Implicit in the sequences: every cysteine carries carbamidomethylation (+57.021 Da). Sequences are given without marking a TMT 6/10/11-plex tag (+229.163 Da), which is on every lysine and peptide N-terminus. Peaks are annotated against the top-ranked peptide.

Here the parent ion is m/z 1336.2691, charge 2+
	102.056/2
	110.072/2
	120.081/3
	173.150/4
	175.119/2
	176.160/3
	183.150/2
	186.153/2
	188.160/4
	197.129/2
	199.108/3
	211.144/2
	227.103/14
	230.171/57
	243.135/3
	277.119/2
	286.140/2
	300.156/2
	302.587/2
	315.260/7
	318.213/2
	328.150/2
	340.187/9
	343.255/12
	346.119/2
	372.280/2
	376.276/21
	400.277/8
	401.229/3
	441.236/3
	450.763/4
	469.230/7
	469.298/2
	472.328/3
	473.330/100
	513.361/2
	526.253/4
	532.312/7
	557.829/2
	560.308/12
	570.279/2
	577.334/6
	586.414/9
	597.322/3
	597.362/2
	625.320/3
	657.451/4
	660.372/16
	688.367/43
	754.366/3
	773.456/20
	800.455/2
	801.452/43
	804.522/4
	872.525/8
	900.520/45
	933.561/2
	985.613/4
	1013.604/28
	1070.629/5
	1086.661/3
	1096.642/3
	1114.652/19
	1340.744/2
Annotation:
376.276,y1 +K
473.330,y2 +P
586.414,y3 +L
657.451,y4 +A
804.522,y5 +F
933.561,y6 +E
343.255,b1 +L
400.277,b2 +G
560.308,b3 +C
688.367,b4 +Q
801.452,b5 +I
900.520,b6 +V
1013.604,b7 +L
1114.652,b8 +T
1340.744,b10 +PE
1096.642,b8-H2O
315.260,a1
372.280,a2
532.312,a3
660.372,a4
773.456,a5
872.525,a6
985.613,a7
1086.661,a8
183.150,int(LP-CO)
199.108,int(TP)
211.144,int(LP)
227.103,int(PE)
243.135,int(EL)
277.119,int(EF)
286.140,int(EGV)
300.156,int(LEG)
328.150,int(TPE)
340.187,int(PEL)
346.119,int(GCQ)
441.236,int(LTPE)
469.230,int(PELE)
526.253,int(PELEG)
625.320,int(PELEGV)
102.056,imm E
120.081,imm F
230.171,cleaved tag
Peptide call: LGCQIVLTPELEGVEFALPK
Confidence in the match: 99%
Also possible: none found
Mods: only the fixed ones; Chemical formula: C117[13C]8H205N25[15N]2O34S; Monoisotopic mass: 2670.5072 Da; Matched intensity: 90%; Backbone bonds with an ion: 15 of 19; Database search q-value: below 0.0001; Order not fixed by the main ion series: P9-E10, L11-V14

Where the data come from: In terms of species, the sample is from Mus musculus. Conditions of this sample: material: skeletal muscle. Proteins were cut into peptides with trypsin. Source instrument: Q Exactive HF.